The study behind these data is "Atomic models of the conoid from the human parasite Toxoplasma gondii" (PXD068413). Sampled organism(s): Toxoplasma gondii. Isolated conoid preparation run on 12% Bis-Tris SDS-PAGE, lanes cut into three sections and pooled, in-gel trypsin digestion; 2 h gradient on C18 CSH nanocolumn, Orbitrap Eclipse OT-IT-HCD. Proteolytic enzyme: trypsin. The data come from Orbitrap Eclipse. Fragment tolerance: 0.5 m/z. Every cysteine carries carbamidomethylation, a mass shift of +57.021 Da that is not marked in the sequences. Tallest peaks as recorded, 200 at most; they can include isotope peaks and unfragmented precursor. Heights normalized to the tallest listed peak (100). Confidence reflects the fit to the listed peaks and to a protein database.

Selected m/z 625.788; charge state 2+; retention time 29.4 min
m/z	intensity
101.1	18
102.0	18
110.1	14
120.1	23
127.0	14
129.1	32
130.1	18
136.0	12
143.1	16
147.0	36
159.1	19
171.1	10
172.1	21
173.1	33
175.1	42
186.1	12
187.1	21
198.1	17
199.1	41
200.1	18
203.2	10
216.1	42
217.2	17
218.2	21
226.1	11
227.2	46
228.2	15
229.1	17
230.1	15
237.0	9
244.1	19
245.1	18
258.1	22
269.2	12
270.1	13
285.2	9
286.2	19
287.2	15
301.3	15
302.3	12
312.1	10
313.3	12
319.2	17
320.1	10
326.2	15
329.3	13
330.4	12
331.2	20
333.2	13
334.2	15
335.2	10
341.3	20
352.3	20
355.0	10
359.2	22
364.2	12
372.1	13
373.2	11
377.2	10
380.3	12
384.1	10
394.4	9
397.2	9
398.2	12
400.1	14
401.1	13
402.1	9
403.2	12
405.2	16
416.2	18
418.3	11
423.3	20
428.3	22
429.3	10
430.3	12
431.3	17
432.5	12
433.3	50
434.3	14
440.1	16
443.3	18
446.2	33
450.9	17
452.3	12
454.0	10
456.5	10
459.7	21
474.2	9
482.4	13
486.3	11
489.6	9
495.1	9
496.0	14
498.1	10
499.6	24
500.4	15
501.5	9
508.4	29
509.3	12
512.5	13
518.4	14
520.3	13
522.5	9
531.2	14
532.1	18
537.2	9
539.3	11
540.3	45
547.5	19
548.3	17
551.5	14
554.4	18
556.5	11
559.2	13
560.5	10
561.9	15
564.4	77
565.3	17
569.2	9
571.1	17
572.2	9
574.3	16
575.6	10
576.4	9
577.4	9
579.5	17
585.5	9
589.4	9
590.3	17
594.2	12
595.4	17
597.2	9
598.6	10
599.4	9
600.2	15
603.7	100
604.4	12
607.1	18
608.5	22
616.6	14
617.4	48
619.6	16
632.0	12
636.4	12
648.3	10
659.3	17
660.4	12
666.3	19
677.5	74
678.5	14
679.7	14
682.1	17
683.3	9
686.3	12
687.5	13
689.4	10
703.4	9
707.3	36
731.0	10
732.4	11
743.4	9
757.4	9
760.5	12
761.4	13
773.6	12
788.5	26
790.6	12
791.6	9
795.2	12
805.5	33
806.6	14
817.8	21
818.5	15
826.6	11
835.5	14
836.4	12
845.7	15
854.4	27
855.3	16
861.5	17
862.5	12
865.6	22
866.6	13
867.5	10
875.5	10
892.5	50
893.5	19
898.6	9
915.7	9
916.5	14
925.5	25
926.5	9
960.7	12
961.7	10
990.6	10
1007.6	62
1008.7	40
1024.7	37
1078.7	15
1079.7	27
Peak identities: 218.2 -> y2 +AK, 433.3 -> y4 +NT, 564.4 -> y5 +M, 677.5 -> y6 +L, 805.5 -> y7 +Q, 892.5 -> y8 +S, 1007.6 -> y9 +D, 1078.7 -> y10 +A, 173.1 -> b2 +GN[Deamidated], 244.1 -> b3 +A, 359.2 -> b4 +D, 446.2 -> b5 +S, 574.3 -> b6 +Q, 818.5 -> b8 +LM, 227.2 -> b3-17, 428.3 -> b5-18, 216.1 -> a3, 331.2 -> a4, 418.3 -> a5, 434.3 -> y4 iso1, 565.3 -> y5 iso1, 678.5 -> y6 iso1, 806.6 -> y7 iso1, 893.5 -> y8 iso1, 1008.7 -> y9 iso1
Possible sequences:
1) GN[Deamidated]ADSQLMNTAK (prob. 0.90)
Formula: C49H83N15O21S
Calculated mass: 1249.5609 Da
Intensity explained: 22%
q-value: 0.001
Source protein: ADP/ATP translocase (TGME49_249900, A0A125YLS6)
Residues: 15-26
Taxon: Toxoplasma gondii
Measured neutral mass: 1249.561 Da
Order taken from the database: G1-N2, N9-T10, A11-K12